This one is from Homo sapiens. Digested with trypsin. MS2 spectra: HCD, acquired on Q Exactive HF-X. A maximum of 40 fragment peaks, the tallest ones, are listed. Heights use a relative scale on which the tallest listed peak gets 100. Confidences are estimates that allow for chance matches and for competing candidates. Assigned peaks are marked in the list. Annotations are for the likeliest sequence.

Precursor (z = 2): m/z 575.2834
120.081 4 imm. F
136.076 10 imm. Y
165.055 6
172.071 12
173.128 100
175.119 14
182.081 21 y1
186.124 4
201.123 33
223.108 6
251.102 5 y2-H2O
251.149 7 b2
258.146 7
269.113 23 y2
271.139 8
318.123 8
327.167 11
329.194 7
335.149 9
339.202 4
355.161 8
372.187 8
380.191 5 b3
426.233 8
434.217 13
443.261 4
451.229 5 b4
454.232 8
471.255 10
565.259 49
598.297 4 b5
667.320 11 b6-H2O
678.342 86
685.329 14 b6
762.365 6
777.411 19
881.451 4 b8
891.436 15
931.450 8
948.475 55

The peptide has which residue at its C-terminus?
Y (tyrosine).

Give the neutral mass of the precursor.
The expression (m/z − 1.00728) × 2 evaluates to 1148.552 Da.

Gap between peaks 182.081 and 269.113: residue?
Delta = 87.032; match: serine (S) (residue mass 87.032).

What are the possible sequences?
LHEAFSPVSY
Certainty: 99%

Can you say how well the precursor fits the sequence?
The error is +1.8 ppm, given a calculated m/z of 575.2824.

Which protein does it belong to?
Coagulation factor XII (F12, P00748), residues 449 to 458.

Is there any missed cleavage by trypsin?
Count: 0.

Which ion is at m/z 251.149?
The m/z 251.149 peak is b2, meaning the first 2 residues (LH), charge 1+.